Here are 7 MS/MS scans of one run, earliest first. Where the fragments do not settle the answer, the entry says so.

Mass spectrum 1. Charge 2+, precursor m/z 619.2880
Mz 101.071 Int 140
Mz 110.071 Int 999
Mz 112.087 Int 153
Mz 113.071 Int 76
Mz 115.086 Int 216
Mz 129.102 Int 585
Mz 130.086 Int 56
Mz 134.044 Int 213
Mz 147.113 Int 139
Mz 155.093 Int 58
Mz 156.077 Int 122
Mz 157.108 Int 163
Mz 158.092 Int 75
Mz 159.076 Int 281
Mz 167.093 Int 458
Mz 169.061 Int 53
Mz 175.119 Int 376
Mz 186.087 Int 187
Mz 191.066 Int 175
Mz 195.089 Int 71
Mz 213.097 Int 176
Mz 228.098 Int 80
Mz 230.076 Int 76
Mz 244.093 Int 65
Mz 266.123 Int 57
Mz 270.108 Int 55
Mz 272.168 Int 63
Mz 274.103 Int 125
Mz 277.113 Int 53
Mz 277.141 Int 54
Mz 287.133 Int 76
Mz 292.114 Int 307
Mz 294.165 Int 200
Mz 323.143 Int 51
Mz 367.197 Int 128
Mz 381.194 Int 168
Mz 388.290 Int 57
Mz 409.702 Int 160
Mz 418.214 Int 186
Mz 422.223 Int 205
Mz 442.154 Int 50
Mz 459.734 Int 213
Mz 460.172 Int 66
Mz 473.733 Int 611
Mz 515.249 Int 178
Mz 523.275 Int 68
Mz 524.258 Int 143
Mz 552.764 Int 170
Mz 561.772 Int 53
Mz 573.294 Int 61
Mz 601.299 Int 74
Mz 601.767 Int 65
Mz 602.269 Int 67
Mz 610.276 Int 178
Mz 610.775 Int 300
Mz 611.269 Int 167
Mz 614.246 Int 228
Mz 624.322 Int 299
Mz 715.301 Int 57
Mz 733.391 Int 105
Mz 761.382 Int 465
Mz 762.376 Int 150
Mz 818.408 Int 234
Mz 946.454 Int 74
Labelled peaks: 101.07: immonium Q, 110.07: immonium H, 112.09: immonium R-NH3, 134.04: y_1, 158.09: int GQ-CO, 159.08: int TG, 167.09: int HG-CO, 186.09: int GQ, 191.07: y_2, 195.09: int HG, 266.12: int HQ, 274.10: y_3-H2O, 277.14: b_2-NH3, 287.13: int GQT, 292.11: y_3, 294.17: b_2, 323.14: int HGQ, 381.19: b_6^2+, 409.70: b_7^2+, 422.22: b_3, 460.17: y_5-NH3, 473.73: b_8^2+, 515.25: b_9-H2O^2+, 523.28: b_4, 524.26: b_9^2+, 552.76: b_10^2+, 610.28: p-H2O^2+, 610.78: p-NH3^2+, 614.25: y_6, 624.32: b_5, 715.30: y_7, 761.38: b_6, 818.41: b_7, 946.45: b_8
Possible peptides:
* RHQTTHGQTGD (near certain, 99%)
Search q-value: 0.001

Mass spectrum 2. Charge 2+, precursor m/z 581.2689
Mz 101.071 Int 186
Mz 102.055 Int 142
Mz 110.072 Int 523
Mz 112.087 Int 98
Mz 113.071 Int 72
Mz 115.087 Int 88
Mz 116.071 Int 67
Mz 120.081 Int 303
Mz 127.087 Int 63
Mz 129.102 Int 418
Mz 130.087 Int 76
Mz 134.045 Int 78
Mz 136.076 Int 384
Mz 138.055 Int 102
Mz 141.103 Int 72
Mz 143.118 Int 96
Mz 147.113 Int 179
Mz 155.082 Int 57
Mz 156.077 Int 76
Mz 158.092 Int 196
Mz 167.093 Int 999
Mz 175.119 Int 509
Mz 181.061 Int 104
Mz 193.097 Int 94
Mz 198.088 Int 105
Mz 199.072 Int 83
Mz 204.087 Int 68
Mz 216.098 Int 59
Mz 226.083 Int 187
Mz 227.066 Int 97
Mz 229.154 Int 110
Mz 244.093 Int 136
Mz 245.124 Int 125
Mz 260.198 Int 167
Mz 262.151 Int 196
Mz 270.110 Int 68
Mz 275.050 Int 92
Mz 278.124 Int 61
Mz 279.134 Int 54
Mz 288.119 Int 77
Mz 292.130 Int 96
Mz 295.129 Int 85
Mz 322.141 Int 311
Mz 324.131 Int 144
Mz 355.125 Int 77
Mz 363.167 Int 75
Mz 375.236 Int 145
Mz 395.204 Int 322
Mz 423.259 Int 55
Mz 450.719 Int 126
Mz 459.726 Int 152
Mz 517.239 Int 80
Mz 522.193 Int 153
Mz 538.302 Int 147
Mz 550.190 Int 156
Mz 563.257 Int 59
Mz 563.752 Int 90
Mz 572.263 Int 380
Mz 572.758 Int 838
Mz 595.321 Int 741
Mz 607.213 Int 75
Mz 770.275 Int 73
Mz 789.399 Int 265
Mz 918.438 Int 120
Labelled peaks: 101.07: a_1, 102.06: immonium E, 110.07: immonium H, 112.09: immonium R-NH3, 136.08: immonium Y, 158.09: y_1-NH3, 175.12: y_1, 216.10: a_2, 226.08: b_2-H2O, 227.07: b_2-NH3, 244.09: b_2, 245.12: y_2-NH3, 262.15: y_2, 324.13: int EH[Carbamidomethyl], 355.13: b_3-H2O, 375.24: y_3, 395.20: y_6^2+, 450.72: y_7-H2O^2+, 459.73: y_7^2+, 517.24: y_8^2+, 538.30: y_4, 550.19: b_4-NH3, 572.26: p-H2O^2+, 572.76: p-NH3^2+, 595.32: y_5, 607.21: b_5-NH3, 770.28: b_6-NH3, 789.40: y_6, 918.44: y_7
Possible peptides:
* QDEH[Carbamidomethyl]GYISR (very likely, 90%)
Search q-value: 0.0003

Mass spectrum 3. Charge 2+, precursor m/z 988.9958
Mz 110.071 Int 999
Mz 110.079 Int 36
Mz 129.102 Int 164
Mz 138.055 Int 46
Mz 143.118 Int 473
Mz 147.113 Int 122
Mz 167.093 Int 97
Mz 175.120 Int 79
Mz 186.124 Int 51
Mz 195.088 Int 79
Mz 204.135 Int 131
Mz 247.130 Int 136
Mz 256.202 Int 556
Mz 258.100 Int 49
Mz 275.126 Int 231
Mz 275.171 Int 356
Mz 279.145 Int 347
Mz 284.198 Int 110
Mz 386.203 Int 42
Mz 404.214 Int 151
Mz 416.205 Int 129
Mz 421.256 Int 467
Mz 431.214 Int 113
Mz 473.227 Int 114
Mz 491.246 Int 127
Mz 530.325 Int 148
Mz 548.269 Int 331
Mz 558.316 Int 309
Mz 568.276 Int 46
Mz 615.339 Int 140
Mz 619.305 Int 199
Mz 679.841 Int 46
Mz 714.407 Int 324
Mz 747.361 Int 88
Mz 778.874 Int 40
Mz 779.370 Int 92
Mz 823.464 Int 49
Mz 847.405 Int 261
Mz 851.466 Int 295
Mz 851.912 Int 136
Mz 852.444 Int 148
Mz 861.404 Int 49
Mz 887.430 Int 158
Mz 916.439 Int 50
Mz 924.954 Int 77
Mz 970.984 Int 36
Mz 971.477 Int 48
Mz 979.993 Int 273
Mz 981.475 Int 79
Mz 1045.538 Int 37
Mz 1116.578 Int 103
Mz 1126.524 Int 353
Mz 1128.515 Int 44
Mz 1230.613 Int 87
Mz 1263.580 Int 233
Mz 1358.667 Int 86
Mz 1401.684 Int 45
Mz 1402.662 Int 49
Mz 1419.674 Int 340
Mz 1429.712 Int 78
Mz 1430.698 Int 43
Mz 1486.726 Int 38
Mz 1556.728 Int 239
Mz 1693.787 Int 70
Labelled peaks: 110.07: immonium H, 129.10: y_1-H2O, 143.12: a_1, 147.11: y_1, 167.09: int HG-CO, 186.12: y_2-H2O, 195.09: int HG, 204.14: y_2, 247.13: int HH-CO, 256.20: a_2, 275.13: int HH, 275.17: y_3, 284.20: b_2, 386.20: y_4-H2O, 404.21: y_4, 421.26: b_3, 431.21: y_9^2+, 473.23: y_5-H2O, 491.25: y_5, 548.27: y_6, 558.32: b_4, 615.34: b_5, 619.31: y_7, 679.84: b_12^2+, 714.41: b_6, 747.36: y_8, 778.87: y_16^2+, 823.46: a_7, 847.41: y_17^2+, 851.47: b_7, 851.91: b_16^2+, 861.40: y_9, 887.43: b_17^2+, 979.99: p-H2O^2+, 1045.54: b_9, 1116.58: b_10, 1126.52: y_12, 1230.61: b_11, 1263.58: y_13, 1358.67: b_12, 1401.68: y_15-H2O, 1402.66: y_15-NH3, 1419.67: y_15, 1429.71: b_13, 1486.73: b_14, 1556.73: y_16, 1693.79: y_17
Possible peptides:
* [Carbamidomethyl]-LIHHGVHHGANQAGSEAGK (likely, 70%)

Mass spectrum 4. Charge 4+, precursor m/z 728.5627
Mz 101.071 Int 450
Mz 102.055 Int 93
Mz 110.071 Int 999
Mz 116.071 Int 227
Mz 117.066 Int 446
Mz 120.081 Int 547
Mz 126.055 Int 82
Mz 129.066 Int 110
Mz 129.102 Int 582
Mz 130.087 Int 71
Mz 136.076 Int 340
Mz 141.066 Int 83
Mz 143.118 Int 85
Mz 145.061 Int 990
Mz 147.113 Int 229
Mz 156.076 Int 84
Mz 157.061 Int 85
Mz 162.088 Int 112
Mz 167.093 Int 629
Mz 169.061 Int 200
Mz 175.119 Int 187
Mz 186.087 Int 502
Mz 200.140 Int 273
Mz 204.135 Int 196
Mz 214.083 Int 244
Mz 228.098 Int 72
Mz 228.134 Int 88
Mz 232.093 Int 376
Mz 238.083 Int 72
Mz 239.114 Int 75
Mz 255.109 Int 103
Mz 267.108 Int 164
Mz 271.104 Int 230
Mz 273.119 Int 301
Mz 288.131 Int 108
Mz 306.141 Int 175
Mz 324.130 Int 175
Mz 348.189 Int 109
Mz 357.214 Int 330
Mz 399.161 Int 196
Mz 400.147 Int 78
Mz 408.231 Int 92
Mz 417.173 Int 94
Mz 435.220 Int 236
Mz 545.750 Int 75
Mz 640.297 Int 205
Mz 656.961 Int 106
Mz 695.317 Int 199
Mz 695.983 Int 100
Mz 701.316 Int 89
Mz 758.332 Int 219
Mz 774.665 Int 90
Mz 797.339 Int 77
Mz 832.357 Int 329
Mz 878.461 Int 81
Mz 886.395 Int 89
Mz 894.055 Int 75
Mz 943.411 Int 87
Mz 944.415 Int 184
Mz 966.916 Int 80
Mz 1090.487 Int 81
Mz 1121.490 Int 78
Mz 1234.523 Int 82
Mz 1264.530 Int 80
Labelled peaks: -
Possible peptides: none found

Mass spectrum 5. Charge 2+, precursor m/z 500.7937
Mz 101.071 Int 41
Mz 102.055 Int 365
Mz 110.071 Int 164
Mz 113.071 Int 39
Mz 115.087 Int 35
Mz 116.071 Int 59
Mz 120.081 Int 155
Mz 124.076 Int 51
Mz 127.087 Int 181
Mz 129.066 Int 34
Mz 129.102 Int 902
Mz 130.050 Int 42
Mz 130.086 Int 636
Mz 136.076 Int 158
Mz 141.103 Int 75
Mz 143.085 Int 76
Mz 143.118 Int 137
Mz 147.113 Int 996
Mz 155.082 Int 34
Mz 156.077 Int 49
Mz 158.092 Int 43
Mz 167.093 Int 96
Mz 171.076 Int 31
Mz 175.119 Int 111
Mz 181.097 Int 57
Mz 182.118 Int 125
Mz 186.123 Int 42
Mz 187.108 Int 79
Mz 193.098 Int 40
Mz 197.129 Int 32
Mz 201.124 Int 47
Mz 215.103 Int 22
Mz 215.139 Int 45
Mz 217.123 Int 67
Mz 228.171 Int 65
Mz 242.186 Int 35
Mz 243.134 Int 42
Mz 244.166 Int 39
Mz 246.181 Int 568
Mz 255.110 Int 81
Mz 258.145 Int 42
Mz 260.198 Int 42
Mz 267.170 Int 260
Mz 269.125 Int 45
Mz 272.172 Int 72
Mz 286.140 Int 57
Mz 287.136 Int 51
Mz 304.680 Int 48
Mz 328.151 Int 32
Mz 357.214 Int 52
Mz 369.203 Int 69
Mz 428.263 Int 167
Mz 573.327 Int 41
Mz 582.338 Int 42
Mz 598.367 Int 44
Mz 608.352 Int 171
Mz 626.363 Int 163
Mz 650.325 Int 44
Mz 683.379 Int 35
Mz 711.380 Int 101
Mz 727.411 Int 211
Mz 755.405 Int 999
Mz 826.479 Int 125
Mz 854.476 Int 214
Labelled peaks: 102.06: immonium E, 129.10: y_1-H2O, 130.09: y_1-NH3, 147.11: y_1, 197.13: int LT-H2O, 215.14: int LT, 228.17: y_2-H2O, 246.18: y_2, 304.68: b_5-H2O^2+, 328.15: int PTE, 357.21: y_3-H2O, 369.20: b_6-H2O^2+, 428.26: b_3, 573.33: y_5, 598.37: a_5, 608.35: b_5-H2O, 626.36: b_5, 727.41: a_6, 755.41: b_6, 826.48: a_7, 854.48: b_7
Possible peptides:
* [Carbamidomethyl]-RLTPTEVK (toss-up, 40%)

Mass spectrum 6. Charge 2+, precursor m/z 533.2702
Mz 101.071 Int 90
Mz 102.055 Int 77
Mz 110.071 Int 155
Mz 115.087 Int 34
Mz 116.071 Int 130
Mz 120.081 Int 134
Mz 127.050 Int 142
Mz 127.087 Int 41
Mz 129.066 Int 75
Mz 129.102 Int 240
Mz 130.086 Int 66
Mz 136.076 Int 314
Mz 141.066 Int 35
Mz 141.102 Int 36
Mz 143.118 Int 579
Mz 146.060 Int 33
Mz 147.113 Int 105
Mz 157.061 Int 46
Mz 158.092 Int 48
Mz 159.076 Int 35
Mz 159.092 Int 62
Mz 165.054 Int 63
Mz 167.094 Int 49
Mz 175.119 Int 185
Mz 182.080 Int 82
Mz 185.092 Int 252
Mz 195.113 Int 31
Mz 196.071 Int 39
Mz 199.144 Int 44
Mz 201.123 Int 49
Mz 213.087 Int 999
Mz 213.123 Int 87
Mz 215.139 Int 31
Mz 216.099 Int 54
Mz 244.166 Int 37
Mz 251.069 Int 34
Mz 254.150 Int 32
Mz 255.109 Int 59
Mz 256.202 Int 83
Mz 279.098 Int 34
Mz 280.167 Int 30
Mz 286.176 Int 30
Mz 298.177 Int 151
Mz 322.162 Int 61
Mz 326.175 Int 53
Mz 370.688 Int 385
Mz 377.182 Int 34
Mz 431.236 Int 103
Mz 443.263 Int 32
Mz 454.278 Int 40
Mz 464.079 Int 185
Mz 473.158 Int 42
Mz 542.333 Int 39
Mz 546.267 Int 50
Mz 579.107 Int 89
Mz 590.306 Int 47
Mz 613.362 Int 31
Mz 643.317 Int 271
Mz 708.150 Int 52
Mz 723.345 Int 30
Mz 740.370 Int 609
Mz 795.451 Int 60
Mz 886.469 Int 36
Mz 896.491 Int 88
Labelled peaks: 101.07: immonium Q, 102.06: immonium E, 158.09: y_1-NH3, 175.12: y_1, 185.09: a_2, 195.11: int PP, 213.09: b_2, 298.18: a_3, 322.16: y_5^2+, 326.18: b_3, 370.69: y_6^2+, 431.24: y_3, 546.27: y_4, 643.32: y_5, 723.35: y_6-NH3, 740.37: y_6
Possible peptides:
* [Delta:H(2)C(2)]-EGIPPDQQR (very likely, 85%)
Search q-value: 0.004

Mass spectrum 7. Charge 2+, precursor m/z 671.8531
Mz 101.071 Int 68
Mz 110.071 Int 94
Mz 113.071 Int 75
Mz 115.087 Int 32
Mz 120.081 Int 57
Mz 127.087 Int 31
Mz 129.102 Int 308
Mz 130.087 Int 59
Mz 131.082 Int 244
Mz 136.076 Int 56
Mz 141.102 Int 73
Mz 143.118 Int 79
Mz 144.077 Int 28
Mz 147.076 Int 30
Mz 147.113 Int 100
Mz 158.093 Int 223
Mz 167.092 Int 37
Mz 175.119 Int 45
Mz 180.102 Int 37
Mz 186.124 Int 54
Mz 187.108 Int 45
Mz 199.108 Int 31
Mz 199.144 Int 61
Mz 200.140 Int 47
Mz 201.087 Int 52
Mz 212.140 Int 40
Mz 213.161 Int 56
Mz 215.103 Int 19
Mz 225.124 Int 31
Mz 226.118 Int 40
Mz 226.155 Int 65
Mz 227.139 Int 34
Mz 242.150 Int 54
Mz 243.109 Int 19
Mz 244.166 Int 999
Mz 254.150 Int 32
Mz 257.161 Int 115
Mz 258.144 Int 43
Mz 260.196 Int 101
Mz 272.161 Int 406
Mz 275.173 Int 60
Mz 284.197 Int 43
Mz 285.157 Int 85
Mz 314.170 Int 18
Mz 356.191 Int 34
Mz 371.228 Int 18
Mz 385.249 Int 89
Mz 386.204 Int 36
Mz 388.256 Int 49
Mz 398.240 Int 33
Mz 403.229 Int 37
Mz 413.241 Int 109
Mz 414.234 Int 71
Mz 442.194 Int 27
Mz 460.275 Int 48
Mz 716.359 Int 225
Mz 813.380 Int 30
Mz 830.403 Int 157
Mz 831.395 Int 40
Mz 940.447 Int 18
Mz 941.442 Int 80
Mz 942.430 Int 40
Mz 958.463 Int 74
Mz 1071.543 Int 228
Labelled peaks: 101.07: immonium Q, 129.10: y_1-H2O, 130.09: y_1-NH3, 131.08: a_1, 147.11: y_1, 199.11: int PT, 242.15: int IQ, 243.11: int QN, 244.17: a_2, 254.15: b_2-H2O, 257.16: y_2-H2O, 258.14: y_2-NH3, 272.16: b_2, 275.17: y_2, 356.19: int IQN, 385.25: b_3, 386.20: y_3-NH3, 403.23: y_3, 442.19: int PTDQ, 716.36: y_6, 813.38: y_7-NH3, 830.40: y_7, 940.45: y_8-H2O, 941.44: y_8-NH3, 958.46: y_8, 1071.54: y_9
Possible peptides:
* [Carbamidomethyl]-TIIQNPTDQQK (likely, 65%)

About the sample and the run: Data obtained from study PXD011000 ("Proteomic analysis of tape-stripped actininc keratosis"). Sample species: Homo sapiens. Conditions of this sample: material: skin stratum corneum (tape strip); clinical group: actinic keratosis lesion. enzyme=trypsin. Tandem mass spectra were obtained on Q Exactive by means of HCD fragmentation.